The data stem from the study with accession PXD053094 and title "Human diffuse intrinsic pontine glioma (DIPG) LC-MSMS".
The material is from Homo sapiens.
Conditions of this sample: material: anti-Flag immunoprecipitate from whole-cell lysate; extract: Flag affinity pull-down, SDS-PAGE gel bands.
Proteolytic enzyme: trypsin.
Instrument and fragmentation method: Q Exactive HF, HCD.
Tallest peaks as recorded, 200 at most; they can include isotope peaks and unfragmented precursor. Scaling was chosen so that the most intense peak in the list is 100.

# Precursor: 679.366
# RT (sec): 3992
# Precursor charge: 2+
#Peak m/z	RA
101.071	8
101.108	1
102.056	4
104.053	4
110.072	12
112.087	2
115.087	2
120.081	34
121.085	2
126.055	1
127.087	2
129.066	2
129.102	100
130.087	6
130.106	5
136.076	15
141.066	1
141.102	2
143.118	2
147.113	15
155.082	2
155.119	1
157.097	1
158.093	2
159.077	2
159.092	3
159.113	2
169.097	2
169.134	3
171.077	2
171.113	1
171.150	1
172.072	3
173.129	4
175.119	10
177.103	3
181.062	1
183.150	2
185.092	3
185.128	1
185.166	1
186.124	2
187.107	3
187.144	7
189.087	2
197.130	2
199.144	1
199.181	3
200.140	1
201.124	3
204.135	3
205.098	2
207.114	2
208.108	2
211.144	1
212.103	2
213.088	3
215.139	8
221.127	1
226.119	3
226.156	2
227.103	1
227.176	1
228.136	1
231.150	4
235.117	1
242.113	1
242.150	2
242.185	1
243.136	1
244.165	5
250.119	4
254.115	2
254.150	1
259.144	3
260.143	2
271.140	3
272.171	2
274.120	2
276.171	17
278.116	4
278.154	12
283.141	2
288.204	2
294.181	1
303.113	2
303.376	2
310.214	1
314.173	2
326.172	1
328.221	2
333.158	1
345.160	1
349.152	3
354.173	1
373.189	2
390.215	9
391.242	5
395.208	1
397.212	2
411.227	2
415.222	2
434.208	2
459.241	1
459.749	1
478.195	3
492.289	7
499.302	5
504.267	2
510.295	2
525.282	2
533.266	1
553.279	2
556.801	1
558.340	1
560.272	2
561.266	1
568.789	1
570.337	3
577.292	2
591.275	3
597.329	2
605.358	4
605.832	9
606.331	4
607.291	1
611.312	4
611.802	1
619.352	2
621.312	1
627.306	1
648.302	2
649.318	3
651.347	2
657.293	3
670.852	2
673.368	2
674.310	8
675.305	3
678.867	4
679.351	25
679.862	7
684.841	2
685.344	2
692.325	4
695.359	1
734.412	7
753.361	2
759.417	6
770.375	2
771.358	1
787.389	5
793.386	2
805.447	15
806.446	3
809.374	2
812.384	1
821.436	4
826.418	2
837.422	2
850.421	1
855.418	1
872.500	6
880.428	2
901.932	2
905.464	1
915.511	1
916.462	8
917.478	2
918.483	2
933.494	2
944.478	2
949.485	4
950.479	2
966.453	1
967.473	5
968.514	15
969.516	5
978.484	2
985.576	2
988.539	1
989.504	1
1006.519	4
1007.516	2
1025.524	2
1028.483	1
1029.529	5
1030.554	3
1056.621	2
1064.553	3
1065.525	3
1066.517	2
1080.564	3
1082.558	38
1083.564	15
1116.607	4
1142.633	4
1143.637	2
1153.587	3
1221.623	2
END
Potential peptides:
* FKNYAELTIMK (confidence 99%)
Intensity explained: 50%
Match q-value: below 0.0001
Residues the ladder does not order: none
Identified fragments: Imm-K 101.108, Imm-E 102.056, Imm-M 104.053, Imm-F 120.081, Imm-F isotope 121.085, y1-H2O 129.102, y1-NH3 130.087, y1-H2O isotope 130.106, Imm-Y 136.076, y1 147.113, b2-NH3 259.144, y2-H2O 260.143, b2 276.171, y2 278.154, y5-H2O(2+) 294.181, internal LTI-H2O 310.214, internal AEL 314.173, internal LTI 328.221, internal NYA 349.152, b3-NH3 373.189, b3 390.215, y3 391.242, internal AELT 415.222, internal NYAE 478.195, y4 492.289, a4 525.282, y9-NH3(2+) 533.266, b4 553.279, y5 605.358, y10(2+) 605.832, y10(2+) isotope 606.331, b5-NH3 607.291, precursor-NH3(2+) 670.852, y6 734.412, b6 753.361, y7 805.447, y7 isotope 806.446, b8-H2O 949.485, b8 967.473, y8 968.514, y8 isotope 969.516, y9-H2O 1064.553, y9-NH3 1065.525, b9 1080.564, y9 1082.558, y9 isotope 1083.564